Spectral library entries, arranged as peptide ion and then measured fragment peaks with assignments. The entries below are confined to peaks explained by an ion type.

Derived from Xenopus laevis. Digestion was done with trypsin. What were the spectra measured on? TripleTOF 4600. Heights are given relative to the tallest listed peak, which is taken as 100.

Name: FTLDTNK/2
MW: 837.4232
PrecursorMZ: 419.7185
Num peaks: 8
221.128 38 a2
249.123 19 b2
362.203 28 b3
477.227 35 b4
573.297 8 y5-NH3
590.320 100 y5
674.332 11 y6-NH3
691.371 62 y6
Confidence in the match: 99%

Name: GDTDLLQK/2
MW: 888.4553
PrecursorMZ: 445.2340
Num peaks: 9
256.094 38 b3-H2O
258.148 49 y2-NH3
274.112 41 b3
275.168 41 y2
359.204 35 y6 2+
484.196 59 b5-H2O
501.345 95 y4
616.375 90 y5
717.426 100 y6
Confidence in the match: 95%